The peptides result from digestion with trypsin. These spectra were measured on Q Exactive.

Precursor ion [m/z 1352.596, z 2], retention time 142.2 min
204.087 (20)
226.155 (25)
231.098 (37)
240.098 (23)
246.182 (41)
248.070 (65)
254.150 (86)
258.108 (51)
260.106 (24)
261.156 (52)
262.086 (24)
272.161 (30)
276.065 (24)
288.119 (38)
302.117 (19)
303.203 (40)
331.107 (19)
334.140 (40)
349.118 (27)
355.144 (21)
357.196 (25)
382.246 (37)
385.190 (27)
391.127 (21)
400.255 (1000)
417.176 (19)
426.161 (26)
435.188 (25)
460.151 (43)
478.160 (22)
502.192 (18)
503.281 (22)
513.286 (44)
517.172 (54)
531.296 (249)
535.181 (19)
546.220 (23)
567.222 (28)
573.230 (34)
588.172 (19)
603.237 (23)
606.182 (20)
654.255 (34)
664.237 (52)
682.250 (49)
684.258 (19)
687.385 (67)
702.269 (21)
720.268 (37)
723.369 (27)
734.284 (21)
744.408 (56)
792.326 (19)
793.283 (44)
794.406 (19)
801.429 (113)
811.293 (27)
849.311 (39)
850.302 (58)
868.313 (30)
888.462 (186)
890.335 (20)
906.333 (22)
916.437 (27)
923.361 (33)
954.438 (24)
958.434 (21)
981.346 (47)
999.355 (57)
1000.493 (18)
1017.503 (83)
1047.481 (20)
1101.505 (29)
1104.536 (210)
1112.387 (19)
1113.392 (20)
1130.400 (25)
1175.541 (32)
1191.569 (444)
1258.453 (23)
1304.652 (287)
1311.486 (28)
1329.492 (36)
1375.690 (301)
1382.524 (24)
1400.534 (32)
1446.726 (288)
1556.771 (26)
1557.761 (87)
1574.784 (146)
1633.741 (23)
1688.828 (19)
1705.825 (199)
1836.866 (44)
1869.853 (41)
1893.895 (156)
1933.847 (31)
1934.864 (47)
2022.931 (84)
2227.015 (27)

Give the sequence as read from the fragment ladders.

The precursor has m/z 1352.596 and charge 2+, which gives a neutral mass of 2703.177 Da.

y fragments, read from the C-terminus, starting with one water and one proton (19.018):
y2 246.182: +227.164 = tentatively K + V, order unknown
y3 303.203: +57.021 = G
y4 400.255: +97.052 = P
y5 531.296: +131.041 = M
y? 687.385: +156.089 = tentatively R, or G + V, order unknown
y? 744.408: +57.023 = G
y? 801.429: +57.021 = G
y? 888.462: +87.033 = S
y? 1017.503: +129.041 = E
y? 1104.536: +87.033 = S
y? 1191.569: +87.033 = S
y? 1304.652: +113.083 = L/I
y? 1375.690: +71.038 = A
y? 1446.726: +71.036 = A
y? 1574.784: +128.058 = Q
y? 1705.825: +131.041 = M
y? 1836.866: +131.041 = M
y? 1893.895: +57.029 = G
y? 2022.931: +129.036 = E
y? 2227.015: +204.084 = tentatively F + G, order unknown
From the final y ion to the full peptide (MH+): 477.17 = a gap of unknown composition

We read the b series from the N-terminus, starting from a proton (1.007):
b2 248.070: +247.063 = tentatively C(+57.02) + S, order unknown
b3 349.118: +101.048 = T
b4 478.160: +129.042 = E
b5 535.181: +57.021 = G
b6 682.250: +147.069 = F
b7 811.293: +129.043 = E
b8 868.313: +57.020 = G
b9 999.355: +131.042 = M
b10 1130.400: +131.045 = M
b11 1258.453: +128.053 = Q
b12 1329.492: +71.039 = A
b13 1400.534: +71.042 = A

Result: <247.063>TEGFEGMMQAALSSESGG<156.089>MPG<227.164>, incomplete where a mass is shown. L is written for L/I.

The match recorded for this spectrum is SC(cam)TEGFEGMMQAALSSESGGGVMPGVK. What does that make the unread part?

247.063: SC(cam), 247.063 by calculation
156.089: GV, 156.090 by calculation
227.164: VK, 227.163 by calculation
Its calculated mass is 2703.165 Da, and the precursor gives 2703.177.

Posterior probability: 99%
Annotated peaks: {"y2": 246.182, "y3": 303.203, "y4": 400.255, "y5": 531.296, "y7": 687.385, "y8": 744.408, "y9": 801.429, "y10": 888.462, "y11": 1017.503, "y12": 1104.536, "y13": 1191.569, "y14": 1304.652, "y15": 1375.690, "y16": 1446.726, "y17": 1574.784, "y18": 1705.825, "y19": 1836.866, "y20": 1893.895, "y21": 2022.931, "y23": 2227.015, "b2": 248.070, "b3": 349.118, "b4": 478.160, "b5": 535.181, "b6": 682.250, "b7": 811.293, "b8": 868.313, "b9": 999.355, "b10": 1130.400, "b11": 1258.453, "b12": 1329.492, "b13": 1400.534, "y4-H2O": 382.246, "y17-H2O": 1556.771, "y17-NH3": 1557.761, "b3-H2O": 331.107, "b4-H2O": 460.151, "b5-H2O": 517.172, "b6-H2O": 664.237, "b7-H2O": 793.283, "b8-H2O": 850.302, "b9-H2O": 981.346, "b10-H2O": 1112.387, "b12-H2O": 1311.486, "b13-H2O": 1382.524, "a6": 654.255, "int(TE)": 231.098, "int(PGV)": 254.150, "int(MQ)": 260.106, "int(C(cam)T)": 262.086, "int(ALS)": 272.161, "int(TEG)": 288.119, "int(EGF)": 334.140, "int(GVMP)": 385.190, "int(C(cam)TE)": 391.127, "int(TEGF)": 435.188, "b10-H2O iso1": 1113.392}